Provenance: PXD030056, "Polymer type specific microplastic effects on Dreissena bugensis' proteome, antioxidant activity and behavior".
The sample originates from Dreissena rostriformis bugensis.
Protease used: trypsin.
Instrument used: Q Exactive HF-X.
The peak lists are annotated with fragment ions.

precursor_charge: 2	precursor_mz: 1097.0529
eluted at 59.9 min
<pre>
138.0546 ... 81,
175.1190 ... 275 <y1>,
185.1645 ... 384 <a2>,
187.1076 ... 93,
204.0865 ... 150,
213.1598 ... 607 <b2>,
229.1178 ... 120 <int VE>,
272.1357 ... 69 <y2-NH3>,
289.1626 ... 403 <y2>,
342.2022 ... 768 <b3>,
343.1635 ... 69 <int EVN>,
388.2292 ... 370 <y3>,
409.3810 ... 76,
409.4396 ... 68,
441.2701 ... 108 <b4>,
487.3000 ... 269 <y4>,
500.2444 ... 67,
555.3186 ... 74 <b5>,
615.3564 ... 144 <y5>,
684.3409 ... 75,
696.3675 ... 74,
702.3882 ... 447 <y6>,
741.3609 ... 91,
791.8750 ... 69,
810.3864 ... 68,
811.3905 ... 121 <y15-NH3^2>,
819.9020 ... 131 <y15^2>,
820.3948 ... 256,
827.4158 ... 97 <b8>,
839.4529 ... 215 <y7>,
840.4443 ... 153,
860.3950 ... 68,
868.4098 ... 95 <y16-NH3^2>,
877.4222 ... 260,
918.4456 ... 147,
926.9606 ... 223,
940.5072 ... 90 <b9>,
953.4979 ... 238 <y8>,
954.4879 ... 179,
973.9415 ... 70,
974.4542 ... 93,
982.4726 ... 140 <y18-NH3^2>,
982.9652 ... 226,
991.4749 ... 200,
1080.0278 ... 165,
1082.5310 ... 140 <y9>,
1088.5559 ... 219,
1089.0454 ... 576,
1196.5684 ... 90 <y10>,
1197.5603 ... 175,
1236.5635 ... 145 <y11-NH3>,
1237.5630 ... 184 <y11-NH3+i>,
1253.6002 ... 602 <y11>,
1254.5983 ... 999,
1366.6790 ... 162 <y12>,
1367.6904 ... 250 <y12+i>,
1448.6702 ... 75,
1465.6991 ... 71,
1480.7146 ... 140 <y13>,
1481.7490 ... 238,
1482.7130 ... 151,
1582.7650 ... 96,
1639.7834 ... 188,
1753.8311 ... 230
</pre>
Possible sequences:
1. IVEVNGTNIGNENHSQVVNR [99%]
Molecular formula: C90H149N31O33 | Monoisotopic mass: 2192.0934 Da | Cleavages seen: 17 of 19 | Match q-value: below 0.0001 | Protein match: PDZ domain-containing protein (DPMN_010109, A0A9D4S0R2) | Protein positions: 57-76 | Neutral mass: 2192.091 Da